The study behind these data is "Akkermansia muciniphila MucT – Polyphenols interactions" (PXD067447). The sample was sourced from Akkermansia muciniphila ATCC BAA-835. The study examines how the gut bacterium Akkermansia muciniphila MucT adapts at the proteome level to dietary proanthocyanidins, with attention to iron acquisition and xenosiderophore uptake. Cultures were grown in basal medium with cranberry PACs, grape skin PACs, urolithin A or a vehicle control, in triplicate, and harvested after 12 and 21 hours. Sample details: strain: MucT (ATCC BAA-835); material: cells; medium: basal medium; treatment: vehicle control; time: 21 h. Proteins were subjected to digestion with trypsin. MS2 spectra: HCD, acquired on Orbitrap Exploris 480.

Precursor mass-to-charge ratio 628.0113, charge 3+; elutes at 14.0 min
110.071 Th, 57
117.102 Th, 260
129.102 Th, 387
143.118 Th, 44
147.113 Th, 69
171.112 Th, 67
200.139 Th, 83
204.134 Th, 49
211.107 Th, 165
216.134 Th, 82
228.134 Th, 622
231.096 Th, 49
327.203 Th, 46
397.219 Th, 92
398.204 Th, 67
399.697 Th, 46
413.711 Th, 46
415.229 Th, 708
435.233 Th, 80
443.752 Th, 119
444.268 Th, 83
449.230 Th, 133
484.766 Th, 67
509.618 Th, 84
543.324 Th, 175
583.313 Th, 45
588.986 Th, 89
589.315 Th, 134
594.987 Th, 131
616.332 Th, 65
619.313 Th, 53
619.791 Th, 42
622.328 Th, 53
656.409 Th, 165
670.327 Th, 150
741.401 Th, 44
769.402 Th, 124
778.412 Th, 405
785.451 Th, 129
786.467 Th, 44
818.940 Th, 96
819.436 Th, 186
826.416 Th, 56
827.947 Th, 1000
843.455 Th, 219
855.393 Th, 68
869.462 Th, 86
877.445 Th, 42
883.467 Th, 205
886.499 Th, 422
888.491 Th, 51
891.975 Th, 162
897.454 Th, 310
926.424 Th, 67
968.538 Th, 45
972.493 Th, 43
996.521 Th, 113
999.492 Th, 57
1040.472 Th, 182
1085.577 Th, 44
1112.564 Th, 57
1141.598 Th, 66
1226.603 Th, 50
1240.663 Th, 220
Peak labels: 129.10 y1-18, 143.12 internal AV-28, 147.11 y1, 171.11 internal AV, 200.14 a2, 204.13 y2, 211.11 b2-17, 228.13 b2, 231.10 internal TE, 327.20 b3, 397.22 y4-18, 398.20 y4-17, 413.71 b8^2+, 415.23 y4, 443.75 y8^2+, 449.23 b9^2+, 543.32 y5, 594.99 y17^3+, 622.33 parent-17^3+, 656.41 y6, 769.40 y15-18^2+, 778.41 y15^2+, 785.45 y7, 818.94 y16-18^2+, 819.44 y16-17^2+, 826.42 b8, 827.95 y16^2+, 869.46 a9, 883.47 y17-17^2+, 886.50 y8, 891.98 y17^2+, 897.45 b9, 968.54 y9-17, 996.52 b10, 1226.60 b12
Proposed sequence: VQVGDRGNAVTELKPNGK
Confidence: almost certain
Formula: C79H136N26O27
Calculated monoisotopic mass: 1881.0068 Da
Precursor error: +2.8 ppm
Share of listed intensity explained: 72%
Bonds covered: 12 of 17
Protein: NfeD-like C-terminal domain-containing protein (Amuc_1624, B2UM00)
Observed mass: 1881.012 Da
Stretches of unproven order: G4-N8, P15-N16